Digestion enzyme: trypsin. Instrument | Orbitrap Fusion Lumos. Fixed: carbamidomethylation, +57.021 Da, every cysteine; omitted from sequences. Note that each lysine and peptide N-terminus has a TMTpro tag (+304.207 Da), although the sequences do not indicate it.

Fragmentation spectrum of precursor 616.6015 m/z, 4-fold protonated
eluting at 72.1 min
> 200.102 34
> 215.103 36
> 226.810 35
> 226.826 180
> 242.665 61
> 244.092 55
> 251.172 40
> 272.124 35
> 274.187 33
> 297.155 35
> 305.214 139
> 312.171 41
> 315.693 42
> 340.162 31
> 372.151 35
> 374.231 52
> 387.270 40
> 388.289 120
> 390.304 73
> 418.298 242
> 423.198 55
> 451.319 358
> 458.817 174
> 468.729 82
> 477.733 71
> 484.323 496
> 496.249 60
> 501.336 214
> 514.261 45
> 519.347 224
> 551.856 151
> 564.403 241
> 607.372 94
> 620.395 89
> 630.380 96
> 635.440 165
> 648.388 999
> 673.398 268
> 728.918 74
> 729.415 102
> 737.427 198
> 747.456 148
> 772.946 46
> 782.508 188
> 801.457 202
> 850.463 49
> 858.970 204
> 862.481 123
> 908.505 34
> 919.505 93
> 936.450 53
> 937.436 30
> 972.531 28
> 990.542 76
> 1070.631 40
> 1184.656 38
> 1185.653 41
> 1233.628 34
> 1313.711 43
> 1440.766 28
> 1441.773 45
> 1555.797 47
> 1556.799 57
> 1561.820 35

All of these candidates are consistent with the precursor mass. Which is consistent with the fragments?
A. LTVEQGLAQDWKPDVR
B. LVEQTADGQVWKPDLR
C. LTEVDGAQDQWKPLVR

It's C: LTEVDGAQDQWKPLVR. Matched fragment ions of the b and y series: 5 for A, 2 for B and 20 for C.

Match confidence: 99%
Peaks accounted for: 200.102 internal-AQ, 215.103 internal-VD, 242.665 y(4)++, 244.092 internal-QD, 272.124 internal-VDG, 274.187 y(2), 305.214 whole tag, 372.151 internal-QDQ, 387.270 y(3), 390.304 a(1), 418.298 b(1), 458.817 y(5)++, 484.323 y(4), 501.336 b(2)-H2O, 519.347 b(2), 551.856 y(6)++, 607.372 y(7)-NH3++, 620.395 a(3), 630.380 b(3)-H2O, 648.388 b(3), 673.398 y(8)++, 728.918 y(9)-NH3++, 729.415 y(9)-NH3++ iso1, 737.427 y(9)++, 747.456 b(4), 772.946 y(10)++, 801.457 y(11)++, 850.463 y(12)-NH3++, 858.970 y(12)++, 862.481 b(5), 908.505 y(13)++, 919.505 b(6), 972.531 b(7)-H2O, 990.542 b(7), 1233.628 b(9)